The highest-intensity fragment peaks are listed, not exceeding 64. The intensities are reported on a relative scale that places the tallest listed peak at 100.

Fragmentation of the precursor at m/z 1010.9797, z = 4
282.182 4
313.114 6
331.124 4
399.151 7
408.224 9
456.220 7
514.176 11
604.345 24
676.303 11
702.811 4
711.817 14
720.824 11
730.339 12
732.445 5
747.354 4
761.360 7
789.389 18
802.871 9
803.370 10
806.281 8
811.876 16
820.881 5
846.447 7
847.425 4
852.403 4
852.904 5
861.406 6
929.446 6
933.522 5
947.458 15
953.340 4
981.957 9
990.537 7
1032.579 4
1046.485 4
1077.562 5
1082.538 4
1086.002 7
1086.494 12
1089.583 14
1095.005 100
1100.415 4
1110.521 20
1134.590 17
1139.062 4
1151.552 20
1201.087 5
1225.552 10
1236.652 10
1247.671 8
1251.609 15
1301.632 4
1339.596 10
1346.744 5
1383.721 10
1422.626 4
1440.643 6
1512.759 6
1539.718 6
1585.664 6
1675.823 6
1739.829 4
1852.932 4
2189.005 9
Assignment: SRPDGYLGTYN(deam)NTVTVIPEGDDYEFFGWNKPVFNK - highly likely / SRPDGYLGTYNN(deam)TVTVIPEGDDYEFFGWNKPVFNK - less likely
The site of the modification is ambiguous.
Modifications: deamidation on N11 | Molecular formula: C186H262N44O58 | Theoretical neutral mass: 4039.8905 Da | Error: -0.2 ppm | Explained intensity: 79% | Backbone bonds with an ion: 23 of 34
Fragment annotation for the leading candidate: y3+ (408.224) | y5+ (604.345) | y6+ (732.445) | y8+ (1032.579) | y9+ (1089.583) | y10+ (1236.652) | y11+ (1383.721) | y12+ (1512.759) | y13+ (1675.823) | y16++ (981.957) | y17++ (1046.485) | y18+ (2189.005) | y18++ (1095.005) | y18+++ (730.339) | y19++ (1151.552) | y20++ (1201.087) | y21++ (1251.609) | b4+ (456.220) | b6+ (676.303) | b7+ (789.389) | b9+ (947.458) | b10+ (1110.521) | b11+ (1225.552) | b12+ (1339.596) | b13+ (1440.643) | b13++ (720.824) | b14+ (1539.718) | b15++ (820.881) | b16+ (1739.829) | b17+ (1852.932) | y18-H2O++ (1086.002) | y18-NH3++ (1086.494) | b9-H2O+ (929.446) | b13-H2O+ (1422.626) | b13-H2O++ (711.817) | b14-H2O++ (761.360) | b15-H2O++ (811.876) | b16-H2O++ (861.406) | internal N(deam)NT-H2O (313.114) | internal N(deam)NT (331.124) | internal PEGD (399.151) | internal PEGDD (514.176)

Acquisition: Sample origin: Maribacter sp. MAR_2009_72. The proteins had been digested by trypsin. Mass spectrometer: Q Exactive HF. Fragmentation method: HCD.